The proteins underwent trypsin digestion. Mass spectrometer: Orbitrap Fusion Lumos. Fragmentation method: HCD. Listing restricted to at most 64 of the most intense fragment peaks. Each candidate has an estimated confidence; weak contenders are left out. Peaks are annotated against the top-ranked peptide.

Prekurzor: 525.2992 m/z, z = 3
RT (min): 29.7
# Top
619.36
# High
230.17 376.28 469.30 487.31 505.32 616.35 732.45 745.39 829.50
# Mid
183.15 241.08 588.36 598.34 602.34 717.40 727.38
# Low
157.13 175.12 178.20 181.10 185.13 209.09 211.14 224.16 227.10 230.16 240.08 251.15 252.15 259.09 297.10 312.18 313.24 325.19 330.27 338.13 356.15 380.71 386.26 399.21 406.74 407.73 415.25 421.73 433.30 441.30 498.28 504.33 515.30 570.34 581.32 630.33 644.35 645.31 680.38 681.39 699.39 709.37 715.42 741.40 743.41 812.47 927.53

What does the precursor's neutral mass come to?
1572.876 Da, from (m/z − 1.00728) × 3.

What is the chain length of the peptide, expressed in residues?
Residues: 9.

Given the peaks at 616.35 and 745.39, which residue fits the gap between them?
Peak-to-peak difference 129.04; matches glutamate (E), residue mass 129.04.

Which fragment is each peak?
183.15 -> internal PL-CO, 209.09 -> internal EP-H2O, 211.14 -> internal PL, 227.10 -> internal EP, 230.17 -> intact tag, 241.08 -> internal EE-H2O, 259.09 -> internal EE, 325.19 -> internal PLN, 338.13 -> internal EEP-H2O, 356.15 -> internal EEP, 376.28 -> y1, 406.74 -> y5-NH3 2+, 415.25 -> y5 2+, 421.73 -> b5 2+, 469.30 -> b2-H2O, 487.31 -> b2, 505.32 -> y2, 588.36 -> a3, 598.34 -> b3-H2O, 602.34 -> y3-NH3, 616.35 -> b3, 619.36 -> y3, 715.42 -> y4-NH3, 717.40 -> a4, 727.38 -> b4-H2O, 732.45 -> y4, 745.39 -> b4, 812.47 -> y5-NH3, 829.50 -> y5

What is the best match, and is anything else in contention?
{"EK[TMT6plex]EEPLNEK[TMT6plex]": 0.99}

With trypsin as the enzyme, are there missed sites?
1, after K2.

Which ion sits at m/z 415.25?
Ion: y5 2+. m/z: 415.25. Corresponds to the last 5 residues (PLNEK), charge 2+.

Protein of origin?
Mitochondrial inner membrane m-AAA protease component AFG3L2 (Afg3l2, Q8JZQ2), residues 791 to 799.